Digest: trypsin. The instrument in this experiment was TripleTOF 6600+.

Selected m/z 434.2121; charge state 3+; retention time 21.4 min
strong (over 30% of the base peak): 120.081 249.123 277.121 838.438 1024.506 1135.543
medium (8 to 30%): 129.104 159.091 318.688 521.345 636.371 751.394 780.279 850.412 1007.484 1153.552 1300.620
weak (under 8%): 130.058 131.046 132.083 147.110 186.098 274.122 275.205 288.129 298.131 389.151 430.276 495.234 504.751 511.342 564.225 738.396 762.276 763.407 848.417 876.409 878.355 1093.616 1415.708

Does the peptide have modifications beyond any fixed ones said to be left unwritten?
No reportable modification.

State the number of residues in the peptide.
Length: 10 residues.

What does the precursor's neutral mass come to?
The neutral mass is 1299.614 Da, from (m/z − 1.00728) × 3.

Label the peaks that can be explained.
120.081 imm. F | 159.091 imm. W | 249.123 a2 | 275.205 y2 | 277.121 b2 | 318.688 y5^2 | 521.345 y4 | 636.371 y5 | 751.394 y6 | 762.276 b6-H2O | 780.279 b6 | 838.438 y7 | 1007.484 y8-NH3 | 1024.506 y8 | 1135.543 y9-H2O | 1153.552 y9 | 1300.620 prec

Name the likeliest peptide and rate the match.
1. FEWSDDFVKK	99%

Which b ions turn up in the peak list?
b2 and b6.